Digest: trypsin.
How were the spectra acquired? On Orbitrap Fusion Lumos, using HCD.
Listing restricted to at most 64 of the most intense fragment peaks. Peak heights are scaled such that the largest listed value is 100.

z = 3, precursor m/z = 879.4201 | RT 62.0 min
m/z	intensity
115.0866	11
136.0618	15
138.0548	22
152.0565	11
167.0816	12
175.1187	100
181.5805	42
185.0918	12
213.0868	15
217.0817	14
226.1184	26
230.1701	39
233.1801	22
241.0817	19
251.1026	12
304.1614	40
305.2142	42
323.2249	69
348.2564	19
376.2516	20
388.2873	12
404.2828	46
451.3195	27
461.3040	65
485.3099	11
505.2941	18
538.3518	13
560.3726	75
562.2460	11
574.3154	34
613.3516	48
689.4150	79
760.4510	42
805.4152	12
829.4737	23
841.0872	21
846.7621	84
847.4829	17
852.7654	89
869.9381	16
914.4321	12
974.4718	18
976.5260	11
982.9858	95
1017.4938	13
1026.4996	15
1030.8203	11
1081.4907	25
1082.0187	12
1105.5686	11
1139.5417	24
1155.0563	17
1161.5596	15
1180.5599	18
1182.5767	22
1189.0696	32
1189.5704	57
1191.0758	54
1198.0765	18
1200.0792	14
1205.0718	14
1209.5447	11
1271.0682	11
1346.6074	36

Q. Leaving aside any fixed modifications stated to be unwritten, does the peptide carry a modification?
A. Yes, the peptide has a TMTpro tag on the N-terminus, phosphorylation on S3, carbamidomethylation on C9 and a TMTpro tag on K11.

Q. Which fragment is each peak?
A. 175.12 -> y1, 304.16 -> y2, 305.21 -> tag ion, 348.26 -> a1, 376.25 -> b1, 505.29 -> b2, 562.25 -> y4, 574.32 -> b3-H3PO4, 805.42 -> y10++, 846.76 -> p-H3PO4+++, 869.94 -> y11++, 974.47 -> y13-NH3++, 982.99 -> y13++, 1017.49 -> y14-H3PO4++, 1082.02 -> y15-H3PO4++, 1182.58 -> b15-H3PO4++

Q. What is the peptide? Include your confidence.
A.
1) [+304.2071]-AES[+79.9663]PEEVAC[+57.0215]RK[+304.2071]EEEER [0.99]

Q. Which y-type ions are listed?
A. y1, y2, y4, y10, y11 and y13.

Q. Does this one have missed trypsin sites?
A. 2 found, after R10 and K11.

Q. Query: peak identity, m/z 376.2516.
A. The identity of the m/z 376.2516 peak is b1: the first residue (A), charge 1+.

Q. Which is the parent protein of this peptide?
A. E3 ubiquitin-protein ligase HUWE1 (HUWE1, Q7Z6Z7), residues 1393 to 1408.